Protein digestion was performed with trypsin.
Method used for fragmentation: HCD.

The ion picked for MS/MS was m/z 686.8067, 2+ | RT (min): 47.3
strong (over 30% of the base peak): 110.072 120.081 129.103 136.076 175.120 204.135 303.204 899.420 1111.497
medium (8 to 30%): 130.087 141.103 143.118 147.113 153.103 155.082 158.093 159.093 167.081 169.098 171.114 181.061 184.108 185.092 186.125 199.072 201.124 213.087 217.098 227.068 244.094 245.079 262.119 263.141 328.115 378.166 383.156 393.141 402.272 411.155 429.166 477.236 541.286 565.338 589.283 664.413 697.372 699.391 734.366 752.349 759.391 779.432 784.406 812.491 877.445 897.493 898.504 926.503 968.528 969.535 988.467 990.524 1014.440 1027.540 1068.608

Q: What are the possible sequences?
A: FNPDFYNWNR
Confidence: high, 99%

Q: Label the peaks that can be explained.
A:
mz,ion
120.081,Imm-F
136.076,Imm-Y
158.093,y1-NH3
159.093,Imm-W
175.120,y1
262.119,b2
589.283,y4
752.349,y5
899.420,y6
1014.440,y7
1111.497,y8
Probably co-isolated: EDTTFDVYVVGK (2+), giving y1 147.113, y2 204.135, b2 245.079, y3 303.204, y4 402.272, y5 565.338, y7 779.432, y8 926.503